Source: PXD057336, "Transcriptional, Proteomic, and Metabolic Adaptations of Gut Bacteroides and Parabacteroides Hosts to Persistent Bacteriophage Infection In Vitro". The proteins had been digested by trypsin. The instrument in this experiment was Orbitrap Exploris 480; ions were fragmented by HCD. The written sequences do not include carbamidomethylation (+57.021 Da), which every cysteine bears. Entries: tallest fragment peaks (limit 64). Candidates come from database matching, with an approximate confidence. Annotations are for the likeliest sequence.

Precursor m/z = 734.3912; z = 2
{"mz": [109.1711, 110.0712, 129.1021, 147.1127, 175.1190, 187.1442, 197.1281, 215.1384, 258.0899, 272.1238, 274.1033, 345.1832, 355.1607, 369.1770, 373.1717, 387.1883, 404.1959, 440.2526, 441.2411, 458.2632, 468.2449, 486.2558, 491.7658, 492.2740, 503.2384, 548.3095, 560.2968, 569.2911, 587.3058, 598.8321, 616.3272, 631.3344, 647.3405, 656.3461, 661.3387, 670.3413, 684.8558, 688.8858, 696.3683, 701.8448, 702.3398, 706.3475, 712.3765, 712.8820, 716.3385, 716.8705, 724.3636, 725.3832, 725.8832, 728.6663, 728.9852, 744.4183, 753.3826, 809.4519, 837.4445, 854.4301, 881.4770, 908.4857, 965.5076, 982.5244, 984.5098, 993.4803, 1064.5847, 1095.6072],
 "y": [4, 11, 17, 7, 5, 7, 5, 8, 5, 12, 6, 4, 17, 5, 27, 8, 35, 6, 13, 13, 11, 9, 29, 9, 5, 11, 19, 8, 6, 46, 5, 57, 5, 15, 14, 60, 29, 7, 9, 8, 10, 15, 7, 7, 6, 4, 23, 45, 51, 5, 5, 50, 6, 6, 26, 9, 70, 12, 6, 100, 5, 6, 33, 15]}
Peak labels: 110.0712 Imm-H, 129.1021 a2, 147.1127 y1, 187.1442 TI-CO internal, 197.1281 TI-H2O internal, 215.1384 TI internal, 258.0899 PC internal, 272.1238 b3, 274.1033 GDT internal, 355.1607 b4-H2O, 373.1717 b4, 387.1883 GDTI internal, 404.1959 y3, 441.2411 y7^2+, 458.2632 a5, 468.2449 b5-H2O, 486.2558 b5, 491.7658 y8^2+, 548.3095 y9^2+, 560.2968 y4, 569.2911 b6-H2O, 587.3058 b6, 598.8321 y10^2+, 631.3344 y5, 647.3405 y11-H2O^2+, 656.3461 y11^2+, 661.3387 b12^2+, 684.8558 y12^2+, 696.3683 a7, 706.3475 b7-H2O, 724.3636 b7, 725.3832 prec-H2O^2+, 725.8832 prec-NH3^2+, 744.4183 y6, 809.4519 a8, 837.4445 b8, 881.4770 y7, 908.4857 b9, 982.5244 y8, 1064.5847 b10, 1095.6072 y9
Assignment: VGDTITHIARPCK 99%
Modifications: only the fixed ones; Formula: C62H106N20O19S; Explained intensity: 82%; Bond coverage: 11 of 12; Protein match: Elongation factor 4 (lepA, A0AAQ0LQW8); Location: 268-280; Residues the ladder does not order: P11-C12